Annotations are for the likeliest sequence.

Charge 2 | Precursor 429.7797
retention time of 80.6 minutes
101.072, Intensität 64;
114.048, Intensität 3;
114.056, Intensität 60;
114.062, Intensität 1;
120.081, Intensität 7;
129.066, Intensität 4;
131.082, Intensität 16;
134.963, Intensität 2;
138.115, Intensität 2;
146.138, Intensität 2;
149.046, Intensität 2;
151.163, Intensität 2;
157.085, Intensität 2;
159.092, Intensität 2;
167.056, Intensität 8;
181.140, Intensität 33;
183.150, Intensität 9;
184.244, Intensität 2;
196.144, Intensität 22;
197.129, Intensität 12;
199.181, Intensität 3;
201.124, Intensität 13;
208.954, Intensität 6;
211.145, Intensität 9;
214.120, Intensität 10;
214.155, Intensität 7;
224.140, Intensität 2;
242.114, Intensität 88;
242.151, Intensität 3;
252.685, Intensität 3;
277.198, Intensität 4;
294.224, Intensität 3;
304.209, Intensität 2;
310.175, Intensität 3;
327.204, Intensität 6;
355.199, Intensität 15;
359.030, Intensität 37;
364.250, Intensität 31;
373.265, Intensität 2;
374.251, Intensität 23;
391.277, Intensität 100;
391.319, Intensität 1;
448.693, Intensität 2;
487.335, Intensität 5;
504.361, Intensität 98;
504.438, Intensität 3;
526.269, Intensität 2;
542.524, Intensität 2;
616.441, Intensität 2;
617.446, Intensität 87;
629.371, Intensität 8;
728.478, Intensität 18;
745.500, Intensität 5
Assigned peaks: y1 = 181.140, y2 = 294.224, y3 = 391.277, y4 = 504.361, y4^2+ = 252.685, b2 = 197.129, b4 = 355.199, y2-NH3 = 277.198, y3-H2O = 373.265, y3-NH3 = 374.251, y4-NH3 = 487.335, a4 = 327.204
Top candidate: VPGTLPLR[Label:13C(6)]
ID confidence: possible
Not ruled out: VPGTLLPR[Label:13C(6)] [unlikely]
These differ by one swap of neighbours.
Precursor neutral mass: 857.545 Da

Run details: Species: Homo sapiens. Quantitative proteomic characterization of stomach (gastric) cancer cell lines using a SILAC-labelled reference proteome as an internal standard. Several gastric cancer cell lines (SNU-1, SNU-5, SNU-16, MKN-45, MKN-74) were analysed with replicates and peptide fractionation. Conditions of this sample: strain: SNU-16; material: cells; health: stomach cancer; fraction: fraction 6. Protease used: trypsin. Acquisition details: instrument Q Exactive, fragmentation HCD.